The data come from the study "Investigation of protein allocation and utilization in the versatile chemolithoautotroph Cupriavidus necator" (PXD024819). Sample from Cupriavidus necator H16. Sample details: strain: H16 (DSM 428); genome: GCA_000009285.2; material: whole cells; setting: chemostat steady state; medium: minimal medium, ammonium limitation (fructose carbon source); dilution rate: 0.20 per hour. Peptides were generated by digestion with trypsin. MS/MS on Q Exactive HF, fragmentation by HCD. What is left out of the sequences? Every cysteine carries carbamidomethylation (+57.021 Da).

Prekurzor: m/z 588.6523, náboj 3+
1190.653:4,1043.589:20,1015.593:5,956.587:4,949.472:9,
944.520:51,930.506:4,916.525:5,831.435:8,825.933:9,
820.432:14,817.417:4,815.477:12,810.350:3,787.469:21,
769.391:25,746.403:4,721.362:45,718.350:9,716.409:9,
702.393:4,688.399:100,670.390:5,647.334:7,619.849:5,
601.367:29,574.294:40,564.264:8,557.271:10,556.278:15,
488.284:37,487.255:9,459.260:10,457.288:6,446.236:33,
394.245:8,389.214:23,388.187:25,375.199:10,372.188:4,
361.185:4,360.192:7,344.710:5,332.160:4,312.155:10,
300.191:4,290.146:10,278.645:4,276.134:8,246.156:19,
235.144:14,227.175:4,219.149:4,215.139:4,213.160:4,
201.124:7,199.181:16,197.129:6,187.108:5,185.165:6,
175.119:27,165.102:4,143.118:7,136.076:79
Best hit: IIGREFVEVFQAEAR (almost certain)
Modified residues: none; Precursor mass error: -0.9 ppm; Share of listed intensity explained: 44%; Bond coverage: 11 of 14; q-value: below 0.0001; Residues the ladder does not order: G3-F6
Peak annotations: 175.119 is y(1), 199.181 is a(2), 227.175 is b(2), 246.156 is y(2), 276.134 is int(FQ), 278.645 is y(5)-H2O^2, 361.185 is y(6)^2, 375.199 is y(3), 446.236 is y(4), 556.278 is y(5)-H2O, 557.271 is y(5)-NH3, 574.294 is y(5), 716.409 is b(6), 721.362 is y(6), 769.391 is y(13)^2, 815.477 is b(7), 817.417 is y(14)-NH3^2, 820.432 is y(7), 825.933 is y(14)^2, 916.525 is a(8), 944.520 is b(8), 949.472 is y(8), 1015.593 is a(9), 1043.589 is b(9), 1190.653 is b(10)